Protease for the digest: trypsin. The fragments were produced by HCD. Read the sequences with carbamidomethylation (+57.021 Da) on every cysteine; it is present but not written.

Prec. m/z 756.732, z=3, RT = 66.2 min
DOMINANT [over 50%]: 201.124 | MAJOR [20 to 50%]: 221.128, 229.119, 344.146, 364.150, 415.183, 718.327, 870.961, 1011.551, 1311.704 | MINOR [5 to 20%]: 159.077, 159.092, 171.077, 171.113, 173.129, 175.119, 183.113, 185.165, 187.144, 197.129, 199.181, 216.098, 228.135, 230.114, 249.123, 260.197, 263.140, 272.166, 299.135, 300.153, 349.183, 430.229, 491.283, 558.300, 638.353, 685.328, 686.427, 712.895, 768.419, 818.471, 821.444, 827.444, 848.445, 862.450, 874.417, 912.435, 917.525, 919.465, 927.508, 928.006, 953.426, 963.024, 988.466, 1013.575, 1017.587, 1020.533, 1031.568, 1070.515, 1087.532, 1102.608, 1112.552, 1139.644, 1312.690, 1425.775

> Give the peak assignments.
171.11: internal-LG
201.12: a2
229.12: b2
230.11: internal-TQ
260.20: y2
344.15: b3
415.18: b4
430.23: internal-ISTQ
491.28: y5
638.35: y6
712.90: y13(2+)
827.44: y15(2+)
862.45: y16-NH3(2+)
870.96: y16(2+)
927.51: y17(2+)
928.01: y17(2+) 13C
963.02: y18(2+)
1011.55: y9
1020.53: y19(2+)
1139.64: y10
1311.70: y12

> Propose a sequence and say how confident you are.
DLDAISTQLGDKPYLFGSSIK
Match confidence: 0.99

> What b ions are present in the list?
b2, b3 and b4.